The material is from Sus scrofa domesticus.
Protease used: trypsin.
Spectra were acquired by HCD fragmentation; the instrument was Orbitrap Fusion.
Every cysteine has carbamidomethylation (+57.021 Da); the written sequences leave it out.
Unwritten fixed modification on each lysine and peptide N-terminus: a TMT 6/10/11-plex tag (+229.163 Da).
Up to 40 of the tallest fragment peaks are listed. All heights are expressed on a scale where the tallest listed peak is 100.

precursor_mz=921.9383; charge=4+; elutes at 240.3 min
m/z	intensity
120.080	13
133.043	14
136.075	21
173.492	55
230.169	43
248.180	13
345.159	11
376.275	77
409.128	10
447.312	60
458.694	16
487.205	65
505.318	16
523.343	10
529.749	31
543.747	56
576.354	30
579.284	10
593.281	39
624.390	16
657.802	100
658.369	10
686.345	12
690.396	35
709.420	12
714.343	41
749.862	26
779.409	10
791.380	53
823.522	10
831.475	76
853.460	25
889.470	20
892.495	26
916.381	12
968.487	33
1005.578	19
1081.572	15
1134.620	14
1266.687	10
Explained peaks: 376.275 is y1, 447.312 is y2, 576.354 is y3, 690.396 is y4, 853.460 is y5, 968.487 is y6, 1081.572 is y7, 916.381 is b5, 458.694 is b5²⁺, 487.205 is b6²⁺, 543.747 is b7²⁺, 593.281 is b8²⁺, 657.802 is b9²⁺, 714.343 is b10²⁺, 749.862 is b11²⁺, 791.380 is b12-H2O²⁺, 345.159 is internal-ICA, 133.043 is C(cam) immonium, 136.075 is Y immonium, 230.169 is whole tag
Proposed peptide: CHQ(-17.03)YDGLVELATICALCNDSALDYNEAK
How sure: 70%
Other candidates: something unlisted (confidence 30%)
Measured neutral mass: 3683.724 Da